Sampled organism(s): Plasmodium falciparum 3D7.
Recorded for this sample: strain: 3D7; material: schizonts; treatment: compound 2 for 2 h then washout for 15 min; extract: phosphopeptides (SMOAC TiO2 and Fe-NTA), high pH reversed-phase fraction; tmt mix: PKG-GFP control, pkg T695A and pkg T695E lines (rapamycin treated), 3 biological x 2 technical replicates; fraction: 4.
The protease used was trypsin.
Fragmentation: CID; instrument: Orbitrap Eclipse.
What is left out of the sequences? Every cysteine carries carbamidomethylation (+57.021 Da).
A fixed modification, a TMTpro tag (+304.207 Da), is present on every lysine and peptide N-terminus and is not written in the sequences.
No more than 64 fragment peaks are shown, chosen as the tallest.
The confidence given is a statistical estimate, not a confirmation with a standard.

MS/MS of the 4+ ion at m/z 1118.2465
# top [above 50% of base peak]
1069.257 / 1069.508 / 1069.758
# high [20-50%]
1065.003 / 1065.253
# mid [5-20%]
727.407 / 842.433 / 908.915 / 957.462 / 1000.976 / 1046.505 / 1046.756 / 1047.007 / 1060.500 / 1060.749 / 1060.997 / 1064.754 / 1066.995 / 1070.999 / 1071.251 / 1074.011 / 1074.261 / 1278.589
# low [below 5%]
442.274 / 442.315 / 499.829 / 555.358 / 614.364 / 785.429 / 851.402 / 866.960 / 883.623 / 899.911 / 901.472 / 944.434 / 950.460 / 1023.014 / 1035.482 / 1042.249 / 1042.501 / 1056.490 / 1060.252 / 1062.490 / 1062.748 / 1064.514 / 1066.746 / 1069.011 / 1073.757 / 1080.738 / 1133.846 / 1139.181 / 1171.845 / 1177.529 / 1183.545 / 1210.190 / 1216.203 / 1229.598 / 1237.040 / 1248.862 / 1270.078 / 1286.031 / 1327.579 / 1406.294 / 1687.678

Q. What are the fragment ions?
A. 883.623 (y2 +KK) | 442.315 (y2²⁺) | 499.829 (y3²⁺ +D) | 614.364 (y5²⁺ +ND) | 785.429 (y8²⁺ +NNN) | 866.960 (y9²⁺ +Y) | 950.460 (y10²⁺ +S[Phospho]) | 1327.579 (y16²⁺) | 1171.845 (y23³⁺) | 1210.190 (y24³⁺ +D) | 442.274 (b1 +H) | 555.358 (b2 +I) | 727.407 (b4 +GD) | 842.433 (b5 +D) | 957.462 (b6 +D) | 851.402 (b12²⁺) | 908.915 (b13²⁺ +D) | 944.434 (b14²⁺ +A) | 1000.976 (b15²⁺ +I) | 1286.031 (b19²⁺) | 901.472 (y10-H3PO4²⁺) | 1023.014 (y12-H3PO4²⁺) | 1278.589 (y16-H3PO4²⁺) | 899.911 (b13-H2O²⁺) | 1237.040 (b19-H3PO4²⁺) | 1687.678 (b26-H3PO4²⁺)

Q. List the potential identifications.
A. HIGDDDNVCRTNDAICS[Phospho]NES[Phospho]YNNNNDDKK (near certain, 98%)

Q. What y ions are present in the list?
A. y2, y3, y5, y8, y9, y10, y16, y23 and y24.

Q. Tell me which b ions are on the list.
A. b1, b2, b4, b5, b6, b12, b13, b14, b15 and b19.